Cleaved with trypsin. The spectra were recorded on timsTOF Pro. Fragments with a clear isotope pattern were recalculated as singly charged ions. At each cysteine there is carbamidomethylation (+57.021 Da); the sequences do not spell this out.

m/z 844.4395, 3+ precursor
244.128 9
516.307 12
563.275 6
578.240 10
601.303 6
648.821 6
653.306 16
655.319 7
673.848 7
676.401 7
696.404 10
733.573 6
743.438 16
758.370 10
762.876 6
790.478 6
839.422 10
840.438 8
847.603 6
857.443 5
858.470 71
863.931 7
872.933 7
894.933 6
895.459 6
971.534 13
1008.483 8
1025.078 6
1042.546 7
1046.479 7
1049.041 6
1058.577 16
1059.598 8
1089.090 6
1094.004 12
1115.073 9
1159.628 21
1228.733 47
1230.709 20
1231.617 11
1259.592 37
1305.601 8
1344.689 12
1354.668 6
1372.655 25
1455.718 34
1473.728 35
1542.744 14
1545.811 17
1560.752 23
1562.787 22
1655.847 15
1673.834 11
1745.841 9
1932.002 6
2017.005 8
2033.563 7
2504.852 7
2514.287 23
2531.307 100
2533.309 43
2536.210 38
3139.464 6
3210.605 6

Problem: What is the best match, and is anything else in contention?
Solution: DKNELKEICELTSIDQVVLER
Confidence: almost certain, 99%

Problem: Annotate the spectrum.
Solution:
| m/z | ion |
|---|---|
| 516.307 | y4 |
| 743.438 | y6 |
| 858.470 | y7 |
| 971.534 | y8 |
| 1058.577 | y9 |
| 1159.628 | y10 |
| 1932.002 | y16 |
| 244.128 | b2 |
| 857.443 | b7 |
| 1259.592 | b10 |
| 1372.655 | b11 |
| 1473.728 | b12 |
| 1560.752 | b13 |
| 1673.834 | b14 |
| 894.933 | b15++ |
| 1008.483 | b17++ |
| 839.422 | b7-H2O |
| 1354.668 | b11-H2O |
| 1455.718 | b12-H2O |
| 1542.744 | b13-H2O |
| 1655.847 | b14-H2O |
| 1049.041 | b18-H2O++ |
| 2531.307 | p |

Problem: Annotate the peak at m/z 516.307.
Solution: The peak at m/z 516.307 is assigned to y4, which represents the last 4 residues (VLER), charge 1+.

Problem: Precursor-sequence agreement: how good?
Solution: The error is +0.7 ppm relative to the theoretical m/z of 844.4389.